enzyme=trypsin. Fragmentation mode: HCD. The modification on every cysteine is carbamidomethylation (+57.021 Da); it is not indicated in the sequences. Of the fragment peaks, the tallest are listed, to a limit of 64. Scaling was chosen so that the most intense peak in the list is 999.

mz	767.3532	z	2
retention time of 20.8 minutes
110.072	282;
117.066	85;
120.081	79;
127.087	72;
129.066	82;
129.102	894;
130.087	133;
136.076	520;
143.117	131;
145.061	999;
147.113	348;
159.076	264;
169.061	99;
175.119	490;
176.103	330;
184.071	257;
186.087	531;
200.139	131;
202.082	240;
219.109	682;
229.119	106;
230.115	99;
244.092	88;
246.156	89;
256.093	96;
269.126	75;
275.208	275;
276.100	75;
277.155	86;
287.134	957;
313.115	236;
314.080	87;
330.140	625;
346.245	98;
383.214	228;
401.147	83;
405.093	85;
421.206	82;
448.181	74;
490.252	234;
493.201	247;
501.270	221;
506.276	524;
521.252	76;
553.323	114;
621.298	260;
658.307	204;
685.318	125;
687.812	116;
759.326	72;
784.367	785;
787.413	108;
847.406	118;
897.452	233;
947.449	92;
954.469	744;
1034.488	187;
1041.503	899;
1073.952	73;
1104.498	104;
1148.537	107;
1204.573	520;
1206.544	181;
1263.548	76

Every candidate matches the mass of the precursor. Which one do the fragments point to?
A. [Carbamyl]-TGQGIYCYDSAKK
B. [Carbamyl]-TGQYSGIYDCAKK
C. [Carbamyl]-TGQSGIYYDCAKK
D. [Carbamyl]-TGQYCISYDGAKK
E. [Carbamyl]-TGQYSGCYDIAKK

Which one? B, [Carbamyl]-TGQYSGIYDCAKK.

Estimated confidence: 0.99
Fragment annotation: 147.11 y1 | 275.21 y2 | 346.25 y3 | 506.28 y4 | 621.30 y5 | 784.37 y6 | 897.45 y7 | 954.47 y8 | 1041.50 y9 | 521.25 y9++ | 1204.57 y10 | 145.06 b1 | 202.08 b2 | 330.14 b3 | 493.20 b4 | 129.10 y1-H2O | 130.09 y1-NH3 | 658.31 y11-NH3++ | 184.07 b2-H2O | 313.12 b3-NH3 | 117.07 a1 | 186.09 int GQ | 200.14 int AK | 277.16 int IY | 421.21 int YSGI | 136.08 immonium Y